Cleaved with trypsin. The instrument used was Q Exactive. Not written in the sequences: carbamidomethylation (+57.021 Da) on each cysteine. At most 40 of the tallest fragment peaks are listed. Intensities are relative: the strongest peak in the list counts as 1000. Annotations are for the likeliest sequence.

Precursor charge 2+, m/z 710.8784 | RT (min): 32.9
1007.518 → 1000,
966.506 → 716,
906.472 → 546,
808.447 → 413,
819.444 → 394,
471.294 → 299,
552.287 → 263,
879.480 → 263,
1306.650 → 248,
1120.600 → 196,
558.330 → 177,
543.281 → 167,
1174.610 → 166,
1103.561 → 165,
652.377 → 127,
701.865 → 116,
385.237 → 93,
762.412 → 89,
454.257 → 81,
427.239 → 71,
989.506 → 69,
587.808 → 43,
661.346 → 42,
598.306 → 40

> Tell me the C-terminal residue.
R, that is, arginine.

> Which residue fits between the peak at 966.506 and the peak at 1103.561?
Observed 137.055, residue mass 137.059, matched to histidine (H).

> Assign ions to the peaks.
598.306 [y4+], 808.447 [y6+ +PI], 879.480 [y7+ +A], 966.506 [y8+ +S], 1103.561 [y9+ +H], 552.287 [y9++], 1174.610 [y10+ +A], 587.808 [y10++], 661.346 [y11++ +F], 543.281 [y9-H2O++], 701.865 [precursor-H2O++]

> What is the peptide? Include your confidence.
VFAHSAPIFFER
Est. probability: 99%
Looks chimeric with: IGEITSGGFSPNLK [z=2] - 471.294 [y4+], 558.330 [y5+], 819.444 [y8+], 906.472 [y9+], 1007.518 [y10+]